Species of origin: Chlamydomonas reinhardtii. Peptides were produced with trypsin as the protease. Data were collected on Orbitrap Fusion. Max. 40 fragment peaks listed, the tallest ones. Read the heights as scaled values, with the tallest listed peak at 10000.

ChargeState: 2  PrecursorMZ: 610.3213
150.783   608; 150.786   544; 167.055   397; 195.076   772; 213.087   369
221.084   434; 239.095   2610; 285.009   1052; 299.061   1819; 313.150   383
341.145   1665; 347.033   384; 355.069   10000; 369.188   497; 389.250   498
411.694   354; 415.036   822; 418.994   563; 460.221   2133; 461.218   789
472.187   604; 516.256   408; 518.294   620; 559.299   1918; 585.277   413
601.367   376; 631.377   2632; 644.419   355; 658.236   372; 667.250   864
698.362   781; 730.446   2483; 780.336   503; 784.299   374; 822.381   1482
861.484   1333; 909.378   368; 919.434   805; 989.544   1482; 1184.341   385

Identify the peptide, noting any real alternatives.
#1 ETGAMVLETLR (0.99)

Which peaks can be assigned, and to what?
389.250 y3; 518.294 y4; 631.377 y5; 730.446 y6; 861.484 y7; 989.544 y9; 213.087 b2-H2O; 341.145 b4-H2O; 472.187 b5-H2O

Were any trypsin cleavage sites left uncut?
None were missed.

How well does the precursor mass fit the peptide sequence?
The computed m/z is 610.3212; the error is therefore +0.2 ppm.

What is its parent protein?
SnoaL-like domain-containing protein (CHLRE_11g478100v5, A8J728), residues 99 to 109.